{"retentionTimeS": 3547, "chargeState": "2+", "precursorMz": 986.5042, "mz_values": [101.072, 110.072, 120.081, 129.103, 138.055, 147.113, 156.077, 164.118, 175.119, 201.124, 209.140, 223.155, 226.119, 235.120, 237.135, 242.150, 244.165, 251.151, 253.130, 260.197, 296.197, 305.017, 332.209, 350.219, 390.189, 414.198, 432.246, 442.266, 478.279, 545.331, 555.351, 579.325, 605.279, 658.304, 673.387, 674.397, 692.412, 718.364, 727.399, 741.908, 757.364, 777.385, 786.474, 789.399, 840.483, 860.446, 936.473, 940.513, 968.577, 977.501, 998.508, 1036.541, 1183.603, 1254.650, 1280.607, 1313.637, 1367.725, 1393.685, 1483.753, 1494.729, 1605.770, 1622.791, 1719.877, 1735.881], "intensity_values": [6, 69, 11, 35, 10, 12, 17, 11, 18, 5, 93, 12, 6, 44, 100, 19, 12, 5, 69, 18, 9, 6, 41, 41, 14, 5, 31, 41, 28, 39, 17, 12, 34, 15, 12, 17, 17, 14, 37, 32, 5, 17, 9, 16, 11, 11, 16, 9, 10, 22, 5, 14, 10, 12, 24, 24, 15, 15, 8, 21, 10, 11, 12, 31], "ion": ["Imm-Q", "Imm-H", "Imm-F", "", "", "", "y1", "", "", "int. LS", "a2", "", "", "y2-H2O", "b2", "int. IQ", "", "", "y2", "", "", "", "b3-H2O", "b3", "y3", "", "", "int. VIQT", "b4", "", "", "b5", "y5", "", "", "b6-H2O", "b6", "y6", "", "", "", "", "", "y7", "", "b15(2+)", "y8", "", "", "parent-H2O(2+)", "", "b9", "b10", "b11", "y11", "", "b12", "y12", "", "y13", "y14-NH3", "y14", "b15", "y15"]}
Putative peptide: HVIQTLSQEFALSQHPH
Match confidence: confident, 99%
Mods: none
Molecular formula: C88H134N26O26
Calculated monoisotopic mass: 1970.9963 Da
Bond coverage: 12 of 16
Species: Homo sapiens
Residues whose order the peaks leave open: H1-V2, S7-E9, S13-Q14

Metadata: Sample: Homo sapiens. Experimental condition: material: kidney tissue; method: LC-MS/MS, Q Exactive HF. The fragments were produced by HCD.